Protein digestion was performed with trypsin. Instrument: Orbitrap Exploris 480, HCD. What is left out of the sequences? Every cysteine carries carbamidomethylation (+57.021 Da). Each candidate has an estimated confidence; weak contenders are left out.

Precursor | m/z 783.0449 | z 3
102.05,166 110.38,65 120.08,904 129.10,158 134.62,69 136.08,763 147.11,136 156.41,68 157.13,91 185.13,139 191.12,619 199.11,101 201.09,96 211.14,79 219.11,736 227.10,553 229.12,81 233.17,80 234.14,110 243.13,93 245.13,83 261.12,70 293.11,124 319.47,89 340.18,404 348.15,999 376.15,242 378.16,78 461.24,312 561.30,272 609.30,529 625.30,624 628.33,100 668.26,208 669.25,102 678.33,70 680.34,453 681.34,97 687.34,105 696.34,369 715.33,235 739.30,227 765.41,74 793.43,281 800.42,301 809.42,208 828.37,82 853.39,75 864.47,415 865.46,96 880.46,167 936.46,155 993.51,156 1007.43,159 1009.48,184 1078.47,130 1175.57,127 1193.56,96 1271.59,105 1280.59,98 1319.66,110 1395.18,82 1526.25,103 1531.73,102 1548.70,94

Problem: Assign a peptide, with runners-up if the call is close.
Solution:
* AFELPELPYDYEALAPFM(ox)SK, probability 99%

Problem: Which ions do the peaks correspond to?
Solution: 102.05 = immonium E, 120.08 = immonium F, 129.10 = y1-18, 136.08 = immonium Y, 147.11 = y1, 157.13 = int. AL-28, 185.13 = int. AL, 191.12 = a2, 199.11 = int. PE-28, 201.09 = int. EA, 211.14 = int. LP, 219.11 = b2, 227.10 = int. PE, 234.14 = y2, 243.13 = int. EL, 245.13 = int. PF, 261.12 = int. PY, 293.11 = int. YE, 340.18 = int. ELP, 348.15 = b3, 376.15 = int. PYD, 461.24 = b4, 561.30 = y5-64, 625.30 = y5, 668.26 = int. PYDYE, 678.33 = y6-18, 687.34 = b6, 696.34 = y6, 715.33 = int. PELPYD, 739.30 = int. PYDYEA, 800.42 = b7, 809.42 = y7, 880.46 = y8